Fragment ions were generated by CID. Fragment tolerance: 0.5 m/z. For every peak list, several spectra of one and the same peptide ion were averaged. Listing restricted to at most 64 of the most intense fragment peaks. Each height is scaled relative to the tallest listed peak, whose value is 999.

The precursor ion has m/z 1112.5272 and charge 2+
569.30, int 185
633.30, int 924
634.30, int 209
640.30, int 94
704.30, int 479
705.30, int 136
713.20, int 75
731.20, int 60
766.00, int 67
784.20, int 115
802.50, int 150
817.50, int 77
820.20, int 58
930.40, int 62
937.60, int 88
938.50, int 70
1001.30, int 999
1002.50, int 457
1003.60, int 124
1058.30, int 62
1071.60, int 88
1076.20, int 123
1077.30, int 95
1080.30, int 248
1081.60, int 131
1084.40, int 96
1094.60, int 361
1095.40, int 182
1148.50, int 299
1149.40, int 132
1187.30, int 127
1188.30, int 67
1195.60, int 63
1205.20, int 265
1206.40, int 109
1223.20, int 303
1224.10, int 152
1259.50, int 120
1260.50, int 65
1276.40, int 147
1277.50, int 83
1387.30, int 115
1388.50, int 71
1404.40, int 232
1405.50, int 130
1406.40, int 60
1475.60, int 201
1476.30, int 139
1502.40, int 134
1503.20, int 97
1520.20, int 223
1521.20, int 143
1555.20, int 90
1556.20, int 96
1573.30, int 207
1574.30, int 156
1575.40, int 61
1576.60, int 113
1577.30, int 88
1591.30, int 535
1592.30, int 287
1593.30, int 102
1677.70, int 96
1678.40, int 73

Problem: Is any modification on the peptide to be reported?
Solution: Yes. Mods: oxidation on M12 and oxidation on M18.

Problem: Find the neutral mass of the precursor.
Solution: M = (m/z − 1.00728) × 2 = 2223.040 Da.

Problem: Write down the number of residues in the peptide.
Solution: It has 21 residues.

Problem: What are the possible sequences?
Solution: AETSSATTAQQM(ox)PSLAPM(ox)LEK (prob. 99%)

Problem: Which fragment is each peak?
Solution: y5 at 633.30; y6 at 704.30; y9 at 1001.30; y10 at 1148.50; y11 at 1276.40; y12 at 1404.40; y13 at 1475.60; y14 at 1576.60; y15 at 1677.70; b9 at 820.20; b11 at 1076.20; b12 at 1223.20; b16 at 1591.30; b8-H2O at 731.20; b10-H2O at 930.40; b11-H2O at 1058.30; b12-H2O at 1205.20; b15-H2O at 1502.40; y5 M+1 at 634.30; y6 M+1 at 705.30; b11 M+1 at 1077.30; y10 M+1 at 1149.40; b12 M+1 at 1224.10; y11 M+1 at 1277.50; y12 M+1 at 1405.50; b16 M+1 at 1592.30

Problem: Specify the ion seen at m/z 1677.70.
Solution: The peak at m/z 1677.70 belongs to y15, i.e. the last 15 residues (TTAQQMPSLAPMLEK), charge 1+.

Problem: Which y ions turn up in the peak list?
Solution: y5, y6, y9, y10, y11, y12, y13, y14 and y15.